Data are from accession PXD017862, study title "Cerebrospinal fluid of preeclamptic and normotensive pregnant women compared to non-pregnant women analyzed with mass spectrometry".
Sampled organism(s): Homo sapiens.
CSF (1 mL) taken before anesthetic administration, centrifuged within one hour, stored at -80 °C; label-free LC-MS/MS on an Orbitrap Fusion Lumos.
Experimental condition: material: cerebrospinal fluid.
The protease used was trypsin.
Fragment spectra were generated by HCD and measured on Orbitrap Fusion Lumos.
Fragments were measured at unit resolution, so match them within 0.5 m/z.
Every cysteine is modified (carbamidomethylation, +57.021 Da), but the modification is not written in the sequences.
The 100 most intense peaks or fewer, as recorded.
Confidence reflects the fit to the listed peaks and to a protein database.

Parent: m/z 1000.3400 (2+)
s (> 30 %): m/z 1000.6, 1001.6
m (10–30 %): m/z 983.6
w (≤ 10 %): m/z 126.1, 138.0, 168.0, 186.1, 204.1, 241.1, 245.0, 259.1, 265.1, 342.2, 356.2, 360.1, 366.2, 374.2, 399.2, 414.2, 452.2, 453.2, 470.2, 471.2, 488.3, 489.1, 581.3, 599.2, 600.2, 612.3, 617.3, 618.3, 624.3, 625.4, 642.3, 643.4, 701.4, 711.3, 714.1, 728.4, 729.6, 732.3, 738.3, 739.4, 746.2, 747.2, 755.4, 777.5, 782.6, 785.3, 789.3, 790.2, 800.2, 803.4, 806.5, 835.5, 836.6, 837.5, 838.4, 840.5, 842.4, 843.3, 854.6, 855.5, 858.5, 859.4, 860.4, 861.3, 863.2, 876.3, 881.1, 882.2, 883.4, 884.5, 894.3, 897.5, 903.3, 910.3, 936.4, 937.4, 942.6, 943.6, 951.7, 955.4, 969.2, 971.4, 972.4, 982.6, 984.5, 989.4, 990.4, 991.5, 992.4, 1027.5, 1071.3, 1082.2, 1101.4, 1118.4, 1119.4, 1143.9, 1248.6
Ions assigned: y2 (265.1); b5-H2O (470.2); b5 (488.3); b6-H2O (599.2); b6 (617.3); b7-H2O (728.4); b7 (746.2); b8-H2O (785.3); b8 (803.4); b9-H2O (842.4); b9 (860.4); y7 (882.2); b10-H2O (971.4); b10 (989.4); precursor-H2O^2+ (991.5); b11 (1118.4)
First choice: EAEGTEEGGEEEDDEEMD
Confidence in the match: fairly confident, 90%
Other contenders: none
Modifications: none
Monoisotopic mass: 1998.6644 Da
Error: +0.5 ppm
Matched intensity: 12%
Bond coverage: 8 of 17
Species: Homo sapiens
Measured neutral mass: 1998.665 Da
Order taken from the database: E1-T5, E12-E16, M17-D18